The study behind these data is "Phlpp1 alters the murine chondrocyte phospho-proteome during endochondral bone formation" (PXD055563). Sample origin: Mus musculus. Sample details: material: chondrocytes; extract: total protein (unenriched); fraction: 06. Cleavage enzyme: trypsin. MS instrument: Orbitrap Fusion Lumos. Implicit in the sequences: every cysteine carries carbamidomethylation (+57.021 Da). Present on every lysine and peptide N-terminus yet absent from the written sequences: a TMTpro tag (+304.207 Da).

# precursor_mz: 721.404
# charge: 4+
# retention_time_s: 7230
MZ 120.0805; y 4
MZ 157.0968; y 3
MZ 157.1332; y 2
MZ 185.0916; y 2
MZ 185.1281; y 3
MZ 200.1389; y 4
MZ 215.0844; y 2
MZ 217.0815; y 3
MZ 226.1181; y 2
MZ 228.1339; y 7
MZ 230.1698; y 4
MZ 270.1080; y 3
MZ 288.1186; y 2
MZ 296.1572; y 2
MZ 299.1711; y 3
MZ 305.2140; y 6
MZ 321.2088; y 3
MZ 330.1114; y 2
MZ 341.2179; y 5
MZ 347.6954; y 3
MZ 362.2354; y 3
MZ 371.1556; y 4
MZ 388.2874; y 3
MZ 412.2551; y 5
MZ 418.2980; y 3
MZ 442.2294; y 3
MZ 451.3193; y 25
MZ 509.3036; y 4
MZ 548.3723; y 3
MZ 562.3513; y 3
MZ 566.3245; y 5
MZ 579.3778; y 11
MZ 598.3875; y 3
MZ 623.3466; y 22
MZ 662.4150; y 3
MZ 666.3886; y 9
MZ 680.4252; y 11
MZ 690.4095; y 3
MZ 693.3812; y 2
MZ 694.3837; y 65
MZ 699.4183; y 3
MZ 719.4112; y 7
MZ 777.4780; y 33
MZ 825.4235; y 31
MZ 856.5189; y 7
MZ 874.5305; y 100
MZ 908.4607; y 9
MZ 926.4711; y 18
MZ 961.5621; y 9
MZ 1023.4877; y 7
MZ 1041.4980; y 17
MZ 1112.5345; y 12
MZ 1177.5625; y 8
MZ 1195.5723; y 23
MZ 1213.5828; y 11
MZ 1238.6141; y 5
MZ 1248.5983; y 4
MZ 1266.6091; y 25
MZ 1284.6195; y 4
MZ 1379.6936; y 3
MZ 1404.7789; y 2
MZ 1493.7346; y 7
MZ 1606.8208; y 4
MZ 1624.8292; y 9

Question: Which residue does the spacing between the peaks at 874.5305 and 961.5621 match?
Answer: It works out to 87.0316, which fits serine (S) (residue mass 87.0320).

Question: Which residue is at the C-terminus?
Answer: Lysine, symbol K.

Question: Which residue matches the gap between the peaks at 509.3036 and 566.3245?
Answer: The two peaks differ by 57.0209; this matches glycine (G), residue mass 57.0215.

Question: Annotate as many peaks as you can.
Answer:
immonium F	120.0805
SP-CO internal	157.0968
AL-CO internal	157.1332
SP internal	185.0916
AL internal	185.1281
LN-CO internal	200.1389
TD internal	217.0815
LN internal	228.1339
TDA-H2O internal	270.1080
TDA internal	288.1186
ALN internal	299.1711
tag ion	305.2140
LNI internal	341.2179
b1	362.2354
ALNI internal	412.2551
y1	451.3193
b2	509.3036
y2-NH3	562.3513
b3	566.3245
y2	579.3778
b4	623.3466
y3-H2O	662.4150
a5	666.3886
y3	680.4252
b5	694.3837
y4	777.4780
b6	825.4235
y5-H2O	856.5189
y5	874.5305
b7-H2O	908.4607
b7	926.4711
y6	961.5621
b8-H2O	1023.4877
b8	1041.4980
b9	1112.5345
b10-H2O	1195.5723
b10	1213.5828
b11-H2O	1266.6091
b11	1284.6195
b12-H2O	1379.6936
b13-H2O	1493.7346
b14-H2O	1606.8208
b14	1624.8292

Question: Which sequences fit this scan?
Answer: GFGGAMTDATALNILALSPPTQK
Confidence: 99%
Next best: -

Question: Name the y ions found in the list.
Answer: y1, y2, y3, y4, y5 and y6.